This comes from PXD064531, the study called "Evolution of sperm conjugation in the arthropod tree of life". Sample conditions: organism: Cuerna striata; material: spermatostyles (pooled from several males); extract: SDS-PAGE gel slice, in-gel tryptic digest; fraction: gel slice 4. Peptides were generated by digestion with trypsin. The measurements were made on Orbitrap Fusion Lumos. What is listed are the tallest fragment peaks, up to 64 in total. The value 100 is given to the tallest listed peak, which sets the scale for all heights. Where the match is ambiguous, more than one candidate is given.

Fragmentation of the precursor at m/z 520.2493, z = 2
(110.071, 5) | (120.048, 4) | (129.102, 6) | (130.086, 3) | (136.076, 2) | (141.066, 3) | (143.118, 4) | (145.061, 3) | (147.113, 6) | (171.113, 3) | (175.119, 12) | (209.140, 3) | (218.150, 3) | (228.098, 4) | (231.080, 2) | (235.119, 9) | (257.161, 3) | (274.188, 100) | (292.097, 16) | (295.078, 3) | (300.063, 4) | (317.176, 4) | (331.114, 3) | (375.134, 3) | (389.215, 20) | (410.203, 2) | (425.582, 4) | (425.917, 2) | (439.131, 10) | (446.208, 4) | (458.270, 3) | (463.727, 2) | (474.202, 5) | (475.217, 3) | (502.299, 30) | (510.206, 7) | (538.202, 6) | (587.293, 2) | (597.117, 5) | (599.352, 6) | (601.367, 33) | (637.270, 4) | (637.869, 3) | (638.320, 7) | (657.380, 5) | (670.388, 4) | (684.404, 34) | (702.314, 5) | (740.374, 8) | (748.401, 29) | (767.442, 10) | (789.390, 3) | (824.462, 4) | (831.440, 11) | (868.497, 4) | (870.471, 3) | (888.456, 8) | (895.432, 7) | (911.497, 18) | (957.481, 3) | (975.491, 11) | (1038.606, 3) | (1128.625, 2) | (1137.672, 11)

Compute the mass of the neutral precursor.
The neutral mass is 1038.484 Da, from (m/z − 1.00728) × 2.

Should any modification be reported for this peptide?
Modified: yes (oxidation on M3 and oxidation on M4).

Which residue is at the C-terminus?
R, arginine.

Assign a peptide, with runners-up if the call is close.
SGM(ox)M(ox)VIDVR
ID confidence: 0.99
Could also be: none

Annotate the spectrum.
  145.061 b2
  175.119 y1
  228.098 b3-CH4SO
  257.161 y2-NH3
  274.188 y2
  292.097 b3
  295.078 int M(ox)M(ox)
  375.134 b4-CH4SO
  389.215 y3
  439.131 b4
  474.202 b5-CH4SO
  502.299 y4
  510.206 a5
  538.202 b5
  601.367 y5
  684.404 y6-CH4SO
  702.314 b7-CH4SO
  748.401 y6
  831.440 y7-CH4SO
  888.456 y8-CH4SO
  895.432 y7

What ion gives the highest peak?
m/z 274.188 is assigned as y2, that is, the last 2 residues (VR), charge 1+.

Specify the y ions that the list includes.
y1, y2, y3, y4, y5, y6 and y7.

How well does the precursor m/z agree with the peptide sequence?
The theoretical m/z is 520.2492, which gives an error of +0.2 ppm.

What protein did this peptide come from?
Rhodanese domain-containing protein (g.17090, A0A1B6GW32, Cuerna arida), residues 88 to 96; the same sequence is also encoded elsewhere (other genes: 1).